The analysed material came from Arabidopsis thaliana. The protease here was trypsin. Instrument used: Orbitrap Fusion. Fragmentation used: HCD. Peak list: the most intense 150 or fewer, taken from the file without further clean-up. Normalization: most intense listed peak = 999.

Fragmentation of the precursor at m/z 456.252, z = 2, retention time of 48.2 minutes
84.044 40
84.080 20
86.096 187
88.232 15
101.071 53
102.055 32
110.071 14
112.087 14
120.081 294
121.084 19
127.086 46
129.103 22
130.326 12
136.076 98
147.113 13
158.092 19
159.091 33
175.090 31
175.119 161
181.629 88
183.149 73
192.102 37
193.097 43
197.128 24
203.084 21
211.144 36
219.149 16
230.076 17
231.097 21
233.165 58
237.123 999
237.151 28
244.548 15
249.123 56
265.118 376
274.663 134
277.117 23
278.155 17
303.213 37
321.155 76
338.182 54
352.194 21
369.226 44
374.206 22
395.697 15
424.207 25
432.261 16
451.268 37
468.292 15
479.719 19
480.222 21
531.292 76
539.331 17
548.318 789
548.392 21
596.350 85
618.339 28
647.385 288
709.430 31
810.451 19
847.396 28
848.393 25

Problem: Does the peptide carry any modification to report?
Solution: Negative.

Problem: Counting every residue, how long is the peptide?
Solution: It has 7 residues.

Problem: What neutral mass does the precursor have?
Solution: The m/z less the proton mass (1.00728), all multiplied by 2, is 910.489 Da.

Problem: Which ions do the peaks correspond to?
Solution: y1+ +R 175.12; y2+ +Y 338.18; y3+ +I 451.27; y4+ +P 548.32; y4++ 274.66; y5+ +V 647.39; y6+ +Y 810.45; b2+ +TY 265.12; y1-NH3+ 158.09; y2-NH3+ 321.16; y4-NH3+ 531.29; a2+ 237.12; internal PI-CO 183.15; internal VP 197.13; internal PI 211.14; internal PIY 374.21; imm. L/I 86.10; imm. R-NH3 112.09; imm. Y 136.08

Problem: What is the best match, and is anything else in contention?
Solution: TYVPIYR
Assignment confidence: 99%

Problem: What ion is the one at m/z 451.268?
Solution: m/z: 451.268 | Ion: y3+ | Description: the last 3 residues (IYR), charge 1+

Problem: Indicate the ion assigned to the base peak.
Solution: What appears at m/z 237.123 is a2+, namely the first 2 residues (TY), charge 1+, minus CO.

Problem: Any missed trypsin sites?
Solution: Zero missed sites.

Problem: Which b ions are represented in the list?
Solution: b2.